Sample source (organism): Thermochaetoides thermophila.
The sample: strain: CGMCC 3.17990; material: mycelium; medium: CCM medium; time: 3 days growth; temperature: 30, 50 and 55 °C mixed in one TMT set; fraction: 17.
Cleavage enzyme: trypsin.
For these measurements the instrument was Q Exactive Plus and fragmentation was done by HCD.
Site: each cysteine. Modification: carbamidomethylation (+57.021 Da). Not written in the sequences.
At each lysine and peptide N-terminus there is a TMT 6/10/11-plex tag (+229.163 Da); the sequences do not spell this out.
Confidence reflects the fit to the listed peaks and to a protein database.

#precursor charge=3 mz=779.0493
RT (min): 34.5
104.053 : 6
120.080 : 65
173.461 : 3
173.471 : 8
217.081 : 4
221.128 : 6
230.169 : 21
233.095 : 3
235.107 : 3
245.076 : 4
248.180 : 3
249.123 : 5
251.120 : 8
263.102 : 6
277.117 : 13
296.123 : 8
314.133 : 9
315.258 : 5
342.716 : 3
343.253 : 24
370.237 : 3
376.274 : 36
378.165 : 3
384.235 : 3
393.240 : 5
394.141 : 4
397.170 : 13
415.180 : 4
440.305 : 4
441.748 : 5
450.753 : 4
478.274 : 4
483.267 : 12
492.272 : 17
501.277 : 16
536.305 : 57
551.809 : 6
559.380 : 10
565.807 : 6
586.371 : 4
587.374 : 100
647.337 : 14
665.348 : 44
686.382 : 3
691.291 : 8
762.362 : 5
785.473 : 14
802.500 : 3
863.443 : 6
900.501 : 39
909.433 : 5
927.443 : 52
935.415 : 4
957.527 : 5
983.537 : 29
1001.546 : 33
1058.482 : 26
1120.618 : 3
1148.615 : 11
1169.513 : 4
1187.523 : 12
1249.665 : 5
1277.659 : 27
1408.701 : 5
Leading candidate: LPFPTDTFEMFDECK
Probability: 99%
Mods: only the fixed ones
Theoretical neutral mass: 2334.1318 Da
Explained intensity: 83%
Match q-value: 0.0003
Source protein: Fimbrin (CTHT_0045270, G0S9B9)
Protein positions: 163-177
Protein's organism: Chaetomium thermophilum
Stretches of unproven order: P4-T5, F11-D12
What each peak is:
104.053,imm(M)
120.080,imm(F)
217.081,int TD
221.128,int TF-CO
230.169,tag ion
235.107,int FD-CO
245.076,int DE
249.123,int TF
263.102,int FD
277.117,int FE
296.123,int PTD-H2O
314.133,int PTD
315.258,a1
343.253,b1
376.274,y1
378.165,int TFE
394.141,int MFD
415.180,int PTDT
440.305,b2
536.305,y2
559.380,a3
587.374,b3
647.337,y3-H2O
665.348,y3
691.291,int PTDTFE
762.362,y4-H2O
785.473,b5
900.501,b6
909.433,y5-H2O
927.443,y5
983.537,b7-H2O
1001.546,b7
1058.482,y6
1120.618,a8
1148.615,b8
1169.513,y7-H2O
1187.523,y7
1249.665,a9
1277.659,b9
1408.701,b10